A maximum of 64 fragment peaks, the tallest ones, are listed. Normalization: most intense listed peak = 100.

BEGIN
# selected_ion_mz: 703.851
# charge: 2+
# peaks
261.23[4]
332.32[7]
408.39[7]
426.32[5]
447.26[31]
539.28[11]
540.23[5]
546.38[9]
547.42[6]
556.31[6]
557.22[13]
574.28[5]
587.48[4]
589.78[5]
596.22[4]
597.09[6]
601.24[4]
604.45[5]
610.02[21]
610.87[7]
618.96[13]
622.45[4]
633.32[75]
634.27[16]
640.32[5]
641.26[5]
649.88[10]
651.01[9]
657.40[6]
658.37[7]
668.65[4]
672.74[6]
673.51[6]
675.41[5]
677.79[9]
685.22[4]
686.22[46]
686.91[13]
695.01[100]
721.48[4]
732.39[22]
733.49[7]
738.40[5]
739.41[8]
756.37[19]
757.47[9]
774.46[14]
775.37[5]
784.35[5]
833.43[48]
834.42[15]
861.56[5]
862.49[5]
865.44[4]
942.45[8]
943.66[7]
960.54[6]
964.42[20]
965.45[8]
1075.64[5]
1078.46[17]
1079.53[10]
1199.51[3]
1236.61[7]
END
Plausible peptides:
#1 GLGTNMTVSVDANK: 99%
Modified residues: none
Backbone bonds with an ion: 10 of 13
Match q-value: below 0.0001
Measured neutral mass: 1405.687 Da
Fragment matches: 261.23 y2 | 332.32 y3 | 426.32 b5-NH3 | 447.26 y4 | 546.38 y5 | 556.31 b6-H2O | 557.22 b6-NH3 | 574.28 b6 | 610.02 y12-H2O^2+ | 618.96 y12^2+ | 633.32 y6 | 634.27 y6 13C | 657.40 b7-H2O | 658.37 b7-NH3 | 695.01 precursor-H2O^2+ | 732.39 y7 | 733.49 y7 13C | 756.37 b8-H2O | 757.47 b8-H2O 13C | 774.46 b8 | 775.37 b8 13C | 833.43 y8 | 834.42 y8 13C | 861.56 b9 | 942.45 b10-H2O | 960.54 b10 | 964.42 y9 | 965.45 y9 13C | 1075.64 b11 | 1078.46 y10 | 1079.53 y10 13C | 1236.61 y12

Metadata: The study covers Bathymodiolus thermophilus and Bathymodiolus azoricus. The sample: material: gill tissue. The protease here was trypsin. Fragment tolerance: 0.5 m/z.